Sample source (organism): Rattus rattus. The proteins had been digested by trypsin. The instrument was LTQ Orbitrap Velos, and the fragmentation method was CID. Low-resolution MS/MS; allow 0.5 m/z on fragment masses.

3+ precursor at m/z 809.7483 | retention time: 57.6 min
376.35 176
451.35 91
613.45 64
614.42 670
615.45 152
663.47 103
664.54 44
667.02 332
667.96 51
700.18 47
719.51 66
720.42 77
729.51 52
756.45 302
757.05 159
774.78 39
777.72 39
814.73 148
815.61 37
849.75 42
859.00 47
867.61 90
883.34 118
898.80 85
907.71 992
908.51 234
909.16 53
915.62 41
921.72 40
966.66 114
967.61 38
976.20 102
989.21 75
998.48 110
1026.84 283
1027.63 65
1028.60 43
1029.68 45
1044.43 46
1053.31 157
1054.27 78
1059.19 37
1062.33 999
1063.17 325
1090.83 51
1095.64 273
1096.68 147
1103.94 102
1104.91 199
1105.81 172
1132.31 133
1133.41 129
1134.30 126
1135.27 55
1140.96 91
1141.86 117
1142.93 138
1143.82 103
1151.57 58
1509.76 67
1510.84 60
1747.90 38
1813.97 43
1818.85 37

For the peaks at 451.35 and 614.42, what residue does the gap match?
For a gap of 163.07, the match is tyrosine (Y), with residue mass 163.06.

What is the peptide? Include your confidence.
(itraq8)-ATGEGFVEFRNDADYK(itraq8) (99%)

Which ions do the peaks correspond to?
b1+: 376.35
y1+: 451.35
y2+: 614.42
y2+ isotope: 615.45
b4+: 663.47
b4+ isotope: 664.54
y8++: 667.02
b10++: 700.18
b5+: 720.42
y3+: 729.51
b11++: 756.45
b12++: 814.73
b6+: 867.61
y12++: 883.34
b14++: 907.71
y5+: 915.62
b7+: 966.66
b7+ isotope: 967.61
y14++: 976.20
b15++: 989.21
y15++: 1026.84
y6+: 1029.68
b8+: 1095.64
b8+ isotope: 1096.68
y12-NH3+: 1747.90
b14+: 1813.97

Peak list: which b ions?
b1, b4, b5, b6, b7, b8, b10, b11, b12, b14 and b15.

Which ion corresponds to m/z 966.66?
Peak m/z 966.66 -> b7+: the first 7 residues (ATGEGFV), charge 1+.